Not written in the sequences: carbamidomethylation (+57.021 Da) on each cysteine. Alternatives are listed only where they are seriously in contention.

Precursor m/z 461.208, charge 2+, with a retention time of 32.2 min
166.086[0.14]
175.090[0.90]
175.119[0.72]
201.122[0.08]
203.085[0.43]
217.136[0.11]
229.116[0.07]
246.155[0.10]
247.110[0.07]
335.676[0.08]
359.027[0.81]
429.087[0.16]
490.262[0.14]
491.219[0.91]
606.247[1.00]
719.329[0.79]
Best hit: AMLDGSGDR, probability 0.99
Modified residues: none
Monoisotopic mass: 920.4022 Da
Cleavages seen: 4 of 8
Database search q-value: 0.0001
Protein match: Pyruvate dehydrogenase E1 component (aceE, Q59637)
Matched peaks: 175.090 -> a2; 175.119 -> y1; 201.122 -> int LD-CO; 203.085 -> b2; 229.116 -> int LD; 491.219 -> y5; 606.247 -> y6; 719.329 -> y7

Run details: Biological source: Pseudomonas aeruginosa PAO1. Digest: trypsin. These spectra were measured on Q Exactive.